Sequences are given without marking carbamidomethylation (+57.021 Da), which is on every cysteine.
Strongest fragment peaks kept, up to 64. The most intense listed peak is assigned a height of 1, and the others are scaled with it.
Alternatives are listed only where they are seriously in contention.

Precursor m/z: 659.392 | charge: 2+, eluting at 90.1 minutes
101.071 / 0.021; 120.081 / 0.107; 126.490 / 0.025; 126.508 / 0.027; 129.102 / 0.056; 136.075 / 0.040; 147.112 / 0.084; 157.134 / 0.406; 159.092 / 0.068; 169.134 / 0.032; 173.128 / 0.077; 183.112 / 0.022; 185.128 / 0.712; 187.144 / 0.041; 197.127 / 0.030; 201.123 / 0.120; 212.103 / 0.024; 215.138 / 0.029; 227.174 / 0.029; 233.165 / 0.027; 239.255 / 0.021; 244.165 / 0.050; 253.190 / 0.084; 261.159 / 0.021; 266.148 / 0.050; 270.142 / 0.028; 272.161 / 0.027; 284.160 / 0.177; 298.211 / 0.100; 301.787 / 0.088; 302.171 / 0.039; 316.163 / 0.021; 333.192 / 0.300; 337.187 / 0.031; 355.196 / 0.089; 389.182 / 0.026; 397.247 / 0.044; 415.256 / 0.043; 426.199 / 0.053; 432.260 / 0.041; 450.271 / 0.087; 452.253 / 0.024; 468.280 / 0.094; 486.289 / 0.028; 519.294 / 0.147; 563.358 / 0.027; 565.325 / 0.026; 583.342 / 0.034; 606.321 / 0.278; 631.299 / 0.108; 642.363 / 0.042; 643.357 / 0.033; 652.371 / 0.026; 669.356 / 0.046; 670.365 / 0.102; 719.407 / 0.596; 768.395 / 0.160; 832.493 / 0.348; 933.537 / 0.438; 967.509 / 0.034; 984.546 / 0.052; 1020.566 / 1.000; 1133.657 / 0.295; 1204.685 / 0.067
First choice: LAISTILSSVWK
Probability: 99%
Molecular formula: C62H104N14O17; Monoisotopic mass: 1316.7704 Da; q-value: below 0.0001; Protein: Histidine biosynthesis trifunctional protein (SMACR_02870, A0A8S8ZWA6); Protein positions: 191-202; Observed mass: 1316.769 Da
Annotation: 147.112 (y_1) | 333.192 (y_2) | 432.260 (y_3) | 519.294 (y_4) | 606.321 (y_5) | 719.407 (y_6) | 832.493 (y_7) | 933.537 (y_8) | 1020.566 (y_9) | 1133.657 (y_10) | 1204.685 (y_11) | 185.128 (b_2) | 298.211 (b_3) | 486.289 (b_5) | 129.102 (y_1-H2O) | 316.163 (y_2-NH3) | 468.280 (b_5-H2O) | 157.134 (a_2) | 173.128 (int. IS-CO) | 183.112 (int. IS-H2O) | 187.144 (int. TI-CO) | 197.127 (int. TI-H2O) | 201.123 (int. IS) | 215.138 (int. TI) | 227.174 (int. IL) | 272.161 (int. AIS) | 284.160 (int. IST-H2O) | 302.171 (int. IST) | 415.256 (int. ISTI) | 159.092 (imm(W))

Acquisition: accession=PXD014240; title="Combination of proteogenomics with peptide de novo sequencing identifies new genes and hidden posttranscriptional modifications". The biological source of the sample is Sordaria macrospora. Peptides were generated by digestion with trypsin.